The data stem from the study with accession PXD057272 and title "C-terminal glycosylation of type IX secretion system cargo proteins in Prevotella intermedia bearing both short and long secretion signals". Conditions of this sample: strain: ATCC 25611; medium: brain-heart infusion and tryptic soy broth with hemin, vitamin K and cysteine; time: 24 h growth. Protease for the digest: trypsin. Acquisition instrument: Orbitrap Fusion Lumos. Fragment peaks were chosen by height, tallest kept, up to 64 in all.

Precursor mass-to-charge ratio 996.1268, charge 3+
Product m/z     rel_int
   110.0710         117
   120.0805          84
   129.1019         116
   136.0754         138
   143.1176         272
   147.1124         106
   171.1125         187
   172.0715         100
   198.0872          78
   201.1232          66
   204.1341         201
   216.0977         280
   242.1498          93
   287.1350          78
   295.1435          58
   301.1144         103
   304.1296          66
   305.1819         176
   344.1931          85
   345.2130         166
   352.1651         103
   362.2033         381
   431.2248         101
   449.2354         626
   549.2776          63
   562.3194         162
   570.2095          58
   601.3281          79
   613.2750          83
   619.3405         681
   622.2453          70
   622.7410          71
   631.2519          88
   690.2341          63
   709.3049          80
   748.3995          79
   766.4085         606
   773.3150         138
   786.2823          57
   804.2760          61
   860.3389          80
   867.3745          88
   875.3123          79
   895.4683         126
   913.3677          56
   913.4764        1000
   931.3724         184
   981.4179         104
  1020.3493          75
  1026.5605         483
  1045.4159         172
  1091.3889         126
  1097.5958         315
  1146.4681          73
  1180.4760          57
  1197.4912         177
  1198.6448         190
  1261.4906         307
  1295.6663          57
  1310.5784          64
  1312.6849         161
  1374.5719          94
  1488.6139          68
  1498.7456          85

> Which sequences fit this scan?
GIASM[+15.9949]HC[+57.0215]SANTDLNGENTAIFFGLSGTGK (99%)

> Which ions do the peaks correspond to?
mz,ion
913.48,y9
619.34,y7
449.24,y5
766.41,y8
1026.56,y10
362.20,y4
1097.60,y11
1261.49,b12
216.10,NT internal
143.12,a2
204.13,y2
1198.64,y12
171.11,b2
931.37,b9
1197.49,b12-CH4SO
305.18,y3
1045.42,b10
562.32,y6
1312.68,y13
895.47,y9-H2O
110.07,H immonium
129.10,y1-H2O
147.11,y1
981.42,b10-CH4SO
301.11,NGE internal
352.17,FFG internal
431.22,y5-H2O
172.07,NG internal
1374.57,b13
242.15,b3
867.37,b9-CH4SO
631.25,b12^2+
1498.75,y15
344.19,y4-H2O
120.08,F immonium
613.28,b6
860.34,b8
709.30,b7-CH4SO
601.33,y7-H2O
748.40,y8-H2O
287.14,ANT internal
198.09,NT-H2O internal
1146.47,b11
622.74,b12-NH3^2+
622.25,b12-H2O^2+
1488.61,b14
201.12,LS internal
1310.58,b13-CH4SO
549.28,b6-CH4SO
295.14,FF internal
1295.67,y13-NH3
913.37,b9-H2O

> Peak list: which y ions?
y1, y2, y3, y4, y5, y6, y7, y8, y9, y10, y11, y12, y13 and y15.